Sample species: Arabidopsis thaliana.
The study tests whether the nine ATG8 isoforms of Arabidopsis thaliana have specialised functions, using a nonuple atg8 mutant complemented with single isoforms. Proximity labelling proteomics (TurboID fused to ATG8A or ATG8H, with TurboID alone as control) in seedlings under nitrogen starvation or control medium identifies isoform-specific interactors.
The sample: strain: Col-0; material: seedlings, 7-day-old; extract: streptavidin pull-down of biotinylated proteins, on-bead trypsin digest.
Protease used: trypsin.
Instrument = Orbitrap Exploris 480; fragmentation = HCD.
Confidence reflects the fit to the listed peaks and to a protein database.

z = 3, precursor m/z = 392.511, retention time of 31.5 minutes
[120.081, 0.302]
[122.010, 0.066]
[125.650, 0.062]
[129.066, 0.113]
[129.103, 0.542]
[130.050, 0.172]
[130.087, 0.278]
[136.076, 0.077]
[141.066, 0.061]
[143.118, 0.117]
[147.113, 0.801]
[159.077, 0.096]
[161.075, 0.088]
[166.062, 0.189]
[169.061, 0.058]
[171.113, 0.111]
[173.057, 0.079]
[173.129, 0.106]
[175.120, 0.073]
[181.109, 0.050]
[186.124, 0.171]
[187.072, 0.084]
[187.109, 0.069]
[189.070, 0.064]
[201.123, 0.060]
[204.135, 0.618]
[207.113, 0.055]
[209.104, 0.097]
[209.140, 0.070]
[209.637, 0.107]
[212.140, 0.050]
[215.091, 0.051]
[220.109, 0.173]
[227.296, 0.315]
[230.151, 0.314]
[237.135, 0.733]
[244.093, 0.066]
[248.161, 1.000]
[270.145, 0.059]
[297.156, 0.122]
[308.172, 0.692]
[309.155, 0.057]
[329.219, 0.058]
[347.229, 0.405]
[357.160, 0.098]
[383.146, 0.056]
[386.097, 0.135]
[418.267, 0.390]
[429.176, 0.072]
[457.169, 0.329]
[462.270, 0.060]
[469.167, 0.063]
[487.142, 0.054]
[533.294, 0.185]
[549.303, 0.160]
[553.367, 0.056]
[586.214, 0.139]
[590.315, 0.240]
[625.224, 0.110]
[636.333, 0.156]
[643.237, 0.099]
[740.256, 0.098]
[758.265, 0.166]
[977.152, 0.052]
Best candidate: VHAC[+45.9877]EGDAVTK, probability 99%
Molecular formula: C47H78N14O17S2; Explained intensity: 66%; Termini: one end was not made by the enzyme; Stretches of unproven order: V1-H2
Peak identities: y1 (147.113), y2 (248.161), y3 (347.229), y4 (418.267), y4²⁺ (209.637), y5 (533.294), y6 (590.315), b2 (237.135), b3 (308.172), b4 (457.169), b5 (586.214), b6 (643.237), b7 (758.265), y1-H2O (129.103), y1-NH3 (130.087), y2-H2O (230.151), y3-H2O (329.219), y4-NH3²⁺ (201.123), b6-H2O (625.224), b7-H2O (740.256), a2 (209.140), a4 (429.176), int. AV-CO (143.118), int. EG-CO (159.077), int. EG-H2O (169.061), int. AV (171.113), int. GD (173.057), int. HA-CO (181.109), int. EG (187.072), int. HA (209.104), int. GDA (244.093), int. HAC[+45.9877]E (487.142)